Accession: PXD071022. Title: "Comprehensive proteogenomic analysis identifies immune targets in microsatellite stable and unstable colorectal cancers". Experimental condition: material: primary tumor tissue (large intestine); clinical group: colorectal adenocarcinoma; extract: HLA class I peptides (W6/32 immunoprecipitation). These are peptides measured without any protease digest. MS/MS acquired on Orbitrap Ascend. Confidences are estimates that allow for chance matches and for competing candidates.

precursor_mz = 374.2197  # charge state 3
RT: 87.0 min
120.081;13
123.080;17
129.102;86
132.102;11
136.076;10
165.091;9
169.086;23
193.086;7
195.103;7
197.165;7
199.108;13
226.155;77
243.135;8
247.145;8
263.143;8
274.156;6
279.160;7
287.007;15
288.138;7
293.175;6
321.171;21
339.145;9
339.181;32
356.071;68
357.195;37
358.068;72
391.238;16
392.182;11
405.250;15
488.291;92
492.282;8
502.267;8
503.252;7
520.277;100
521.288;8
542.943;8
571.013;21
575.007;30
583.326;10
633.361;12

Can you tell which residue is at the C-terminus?
It is leucine or isoleucine (L/I).

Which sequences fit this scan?
KYLDIPKML (secure)

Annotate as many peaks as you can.
y1 = 132.10, Y immonium = 136.08, y2 = 263.14, b2-18 = 274.16, b6-17^2 = 357.20, y3 = 391.24, int(YLD) = 392.18, b3 = 405.25, y4 = 488.29, a4 = 492.28, b4-18 = 502.27, b4-17 = 503.25, b4 = 520.28, b5 = 633.36

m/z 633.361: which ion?
That's b5 at m/z 633.361, in other words the first 5 residues (KYLDI), charge 1+.

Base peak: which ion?
Identity of m/z 520.277: b4 - the first 4 residues (KYLD), charge 1+.

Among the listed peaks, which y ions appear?
y1, y2, y3 and y4.

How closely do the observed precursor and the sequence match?
We calculate m/z 374.2193, so the error is +1.0 ppm.